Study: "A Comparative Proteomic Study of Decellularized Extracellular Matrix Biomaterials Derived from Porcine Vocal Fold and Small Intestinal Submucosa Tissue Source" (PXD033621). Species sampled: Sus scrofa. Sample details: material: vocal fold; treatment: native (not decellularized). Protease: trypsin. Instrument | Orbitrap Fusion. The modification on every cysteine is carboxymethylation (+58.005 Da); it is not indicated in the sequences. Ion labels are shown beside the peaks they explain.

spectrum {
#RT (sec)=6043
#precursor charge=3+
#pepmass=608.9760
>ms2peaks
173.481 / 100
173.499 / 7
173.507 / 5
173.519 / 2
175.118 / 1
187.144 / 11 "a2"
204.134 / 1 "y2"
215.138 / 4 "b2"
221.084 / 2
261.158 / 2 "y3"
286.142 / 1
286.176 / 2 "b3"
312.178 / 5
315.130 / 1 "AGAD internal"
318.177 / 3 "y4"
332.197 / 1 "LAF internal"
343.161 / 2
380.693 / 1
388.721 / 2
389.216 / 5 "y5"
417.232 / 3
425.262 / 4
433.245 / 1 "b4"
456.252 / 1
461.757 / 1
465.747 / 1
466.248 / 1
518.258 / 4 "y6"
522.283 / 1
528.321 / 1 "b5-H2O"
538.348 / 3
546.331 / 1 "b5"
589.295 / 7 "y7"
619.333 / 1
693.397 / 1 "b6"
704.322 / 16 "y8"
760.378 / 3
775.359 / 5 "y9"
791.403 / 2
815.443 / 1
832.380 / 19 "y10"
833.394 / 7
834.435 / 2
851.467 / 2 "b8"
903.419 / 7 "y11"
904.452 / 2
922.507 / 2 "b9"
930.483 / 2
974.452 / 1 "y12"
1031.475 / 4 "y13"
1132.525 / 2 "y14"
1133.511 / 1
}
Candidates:
1. TLAFLFTGAAGADAEAGGGK [confident]
Modified residues: none | Molecular formula: C81H125N21O27 | Bonds covered: 17 of 19 | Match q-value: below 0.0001